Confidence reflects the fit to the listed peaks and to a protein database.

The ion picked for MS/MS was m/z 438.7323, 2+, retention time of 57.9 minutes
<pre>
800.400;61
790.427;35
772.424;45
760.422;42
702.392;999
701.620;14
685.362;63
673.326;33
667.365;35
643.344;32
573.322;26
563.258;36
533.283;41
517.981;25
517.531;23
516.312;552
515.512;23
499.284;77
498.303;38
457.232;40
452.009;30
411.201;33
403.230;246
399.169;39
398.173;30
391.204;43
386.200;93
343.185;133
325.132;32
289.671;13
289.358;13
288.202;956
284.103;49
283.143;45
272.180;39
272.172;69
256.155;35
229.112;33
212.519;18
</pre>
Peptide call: SSWLDIR (98%)
PTMs: none
Calculated monoisotopic mass: 875.4501 Da
Precursor mass error: -0.1 ppm
Intensity explained: 75%
Backbone bonds with an ion: 4 of 6
Source protein: Susd and RagB outer membrane lipoprotein (SAMN05444388_10227, A0A1M5IBB6)
Residues: 278-284
Organism: Flavobacterium johnsoniae
Residues the ladder does not order: I6-R7
Ion assignments: {"702.39": "y5", "288.20": "y2", "516.31": "y4", "403.23": "y3", "343.19": "y5-17(2+)", "386.20": "y3-17", "499.28": "y4-17", "685.36": "y5-17", "498.30": "y4-18"}

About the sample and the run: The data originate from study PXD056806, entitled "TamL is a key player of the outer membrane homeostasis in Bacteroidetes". Origin (species): Flavobacterium johnsoniae. Sample details: medium: CYE medium. Protease: trypsin. What were the spectra measured on? timsTOF Pro.